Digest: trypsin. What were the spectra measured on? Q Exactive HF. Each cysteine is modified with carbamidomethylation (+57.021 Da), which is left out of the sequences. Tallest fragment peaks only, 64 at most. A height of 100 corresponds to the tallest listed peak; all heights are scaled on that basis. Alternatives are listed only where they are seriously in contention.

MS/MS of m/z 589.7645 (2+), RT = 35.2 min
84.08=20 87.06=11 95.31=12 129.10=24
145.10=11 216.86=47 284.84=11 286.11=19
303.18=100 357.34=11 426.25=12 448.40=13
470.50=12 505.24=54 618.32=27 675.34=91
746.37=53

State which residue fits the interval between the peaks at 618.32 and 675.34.
The peaks are 57.02 apart, matching glycine (G) with residue mass 57.02.

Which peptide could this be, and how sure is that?
NGNM(+15.99)AGISDQR
Probability correct: 99%
Lower-ranked matches: none in contention

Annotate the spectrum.
| m/z | ion |
|---|---|
| 303.18 | y2+ |
| 675.34 | y6+ |
| 505.24 | y4+ |
| 746.37 | y7+ |
| 618.32 | y5+ |
| 286.11 | b3+ |
| 87.06 | a1+ |